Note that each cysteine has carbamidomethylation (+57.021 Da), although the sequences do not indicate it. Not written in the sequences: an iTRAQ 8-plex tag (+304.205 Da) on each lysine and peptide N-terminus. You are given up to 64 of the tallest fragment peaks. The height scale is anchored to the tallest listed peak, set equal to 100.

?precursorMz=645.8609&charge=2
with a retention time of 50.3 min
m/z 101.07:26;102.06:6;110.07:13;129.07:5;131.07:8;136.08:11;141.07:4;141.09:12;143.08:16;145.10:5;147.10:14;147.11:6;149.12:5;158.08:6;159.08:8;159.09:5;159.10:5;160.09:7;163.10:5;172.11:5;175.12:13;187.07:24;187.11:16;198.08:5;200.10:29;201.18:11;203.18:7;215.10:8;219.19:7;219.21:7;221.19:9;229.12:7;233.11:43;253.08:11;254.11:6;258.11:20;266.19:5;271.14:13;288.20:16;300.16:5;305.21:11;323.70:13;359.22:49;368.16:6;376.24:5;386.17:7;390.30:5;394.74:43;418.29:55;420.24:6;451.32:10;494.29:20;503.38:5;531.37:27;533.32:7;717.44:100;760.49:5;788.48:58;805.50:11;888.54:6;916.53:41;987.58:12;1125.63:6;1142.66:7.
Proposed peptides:
- LLDAAQAADV [0.99]
Modifications: only the fixed ones
Chemical formula: C49[13C]7H95N14[15N]O19
Calculated monoisotopic mass: 1289.7134 Da
Backbone bonds with an ion: 7 of 9
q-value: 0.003
Source protein: GH5 family protein GH5E (C7M84_015683, A0A423SQ44)
Position in protein: 169-178
Observed mass: 1289.707 Da
Specificity: one end was not made by the enzyme
Order taken from the database: D3-A4, D9-V10
Peak annotations: 101.07 [immonium Q] | 215.10 [y2-H2O] | 233.11 [y2] | 258.11 [int(DAA)] | 271.14 [int(AAQ)] | 300.16 [int(LDA)] | 386.17 [int(DAAQ)] | 390.30 [a1] | 418.29 [b1] | 503.38 [a2] | 531.37 [b2] | 717.44 [b4] | 788.48 [b5] | 888.54 [a6] | 916.53 [b6] | 987.58 [b7]

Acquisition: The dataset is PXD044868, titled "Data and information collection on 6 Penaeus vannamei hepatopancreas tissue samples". Sample origin: Penaeus vannamei. Experimental condition: material: hepatopancreas; treatment: white spot syndrome virus infection; time: 12 h post infection. Enzyme: trypsin. The instrument used was Q Exactive HF.